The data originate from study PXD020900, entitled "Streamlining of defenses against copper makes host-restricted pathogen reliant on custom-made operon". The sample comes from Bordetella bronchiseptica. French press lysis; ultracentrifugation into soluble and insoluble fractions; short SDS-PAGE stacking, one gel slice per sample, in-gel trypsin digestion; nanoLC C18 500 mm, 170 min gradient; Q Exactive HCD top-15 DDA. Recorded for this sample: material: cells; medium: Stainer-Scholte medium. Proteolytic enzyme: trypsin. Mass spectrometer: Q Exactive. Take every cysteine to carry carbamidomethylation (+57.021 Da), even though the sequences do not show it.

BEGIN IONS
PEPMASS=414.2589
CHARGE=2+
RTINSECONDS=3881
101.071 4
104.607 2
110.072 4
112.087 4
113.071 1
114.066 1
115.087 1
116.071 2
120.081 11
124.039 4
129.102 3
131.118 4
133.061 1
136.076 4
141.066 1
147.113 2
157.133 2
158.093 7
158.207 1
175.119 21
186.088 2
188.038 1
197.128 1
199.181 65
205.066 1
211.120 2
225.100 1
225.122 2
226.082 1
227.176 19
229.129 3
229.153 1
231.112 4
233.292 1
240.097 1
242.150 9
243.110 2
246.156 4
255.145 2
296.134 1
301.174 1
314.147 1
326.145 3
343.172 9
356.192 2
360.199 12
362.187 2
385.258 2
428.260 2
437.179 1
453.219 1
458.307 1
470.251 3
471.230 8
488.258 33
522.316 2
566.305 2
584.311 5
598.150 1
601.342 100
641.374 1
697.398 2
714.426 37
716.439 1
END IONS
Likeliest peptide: ILLQNAR - confident
Error: +0.9 ppm; Backbone bonds with an ion: 6 of 6; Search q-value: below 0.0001; Neutral mass: 826.503 Da; Residues whose order the peaks leave open: none
Peak labels: 101.071: imm Q; 112.087: imm R-NH3; 158.093: y1-NH3+; 175.119: y1+; 186.088: int NA; 199.181: a2+; 227.176: b2+; 229.129: y2-NH3+; 242.150: int LQ; 243.110: int QN; 246.156: y2+; 301.174: y5++; 314.147: int QNA; 343.172: y3-NH3+; 356.192: int LQN; 360.199: y3+; 470.251: y4-H2O+; 471.230: y4-NH3+; 488.258: y4+; 584.311: y5-NH3+; 601.342: y5+; 697.398: y6-NH3+; 714.426: y6+